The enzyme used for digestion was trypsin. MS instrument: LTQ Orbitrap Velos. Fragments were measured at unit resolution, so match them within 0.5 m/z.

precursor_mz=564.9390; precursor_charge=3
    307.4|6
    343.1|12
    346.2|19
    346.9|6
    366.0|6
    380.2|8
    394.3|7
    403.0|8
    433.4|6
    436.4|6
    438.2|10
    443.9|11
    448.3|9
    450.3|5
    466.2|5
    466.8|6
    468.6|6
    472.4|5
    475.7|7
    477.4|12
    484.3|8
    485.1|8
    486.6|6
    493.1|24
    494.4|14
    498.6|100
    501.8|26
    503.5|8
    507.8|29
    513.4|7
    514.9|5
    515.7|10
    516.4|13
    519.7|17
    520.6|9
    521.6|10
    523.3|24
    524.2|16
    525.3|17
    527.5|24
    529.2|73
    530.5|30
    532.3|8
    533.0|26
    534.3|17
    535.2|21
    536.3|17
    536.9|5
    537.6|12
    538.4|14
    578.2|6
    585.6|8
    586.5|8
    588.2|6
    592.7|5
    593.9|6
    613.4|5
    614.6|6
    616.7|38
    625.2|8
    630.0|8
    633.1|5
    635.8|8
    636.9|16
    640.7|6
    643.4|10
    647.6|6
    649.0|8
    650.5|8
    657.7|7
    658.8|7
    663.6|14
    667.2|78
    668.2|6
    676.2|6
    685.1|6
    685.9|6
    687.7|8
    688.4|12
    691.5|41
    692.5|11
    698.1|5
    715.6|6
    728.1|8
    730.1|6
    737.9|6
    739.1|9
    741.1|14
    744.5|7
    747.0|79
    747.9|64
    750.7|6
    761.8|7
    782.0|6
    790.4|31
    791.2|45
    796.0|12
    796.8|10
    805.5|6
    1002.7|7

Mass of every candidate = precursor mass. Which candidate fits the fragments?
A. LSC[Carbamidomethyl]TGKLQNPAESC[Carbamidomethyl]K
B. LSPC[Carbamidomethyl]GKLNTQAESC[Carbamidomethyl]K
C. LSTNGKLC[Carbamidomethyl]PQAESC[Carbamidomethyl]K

Option: A; peptide: LSC[Carbamidomethyl]TGKLQNPAESC[Carbamidomethyl]K.

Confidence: 99%
Explained peaks: 523.3 -> y4, 691.5 -> y6, 805.5 -> y7, 616.7 -> y11 2+, 667.2 -> y12 2+, 747.0 -> y13 2+, 498.6 -> y13 3+, 790.4 -> y14 2+, 1002.7 -> b9, 501.8 -> b9 2+, 650.5 -> b12 2+, 692.5 -> y6 M+1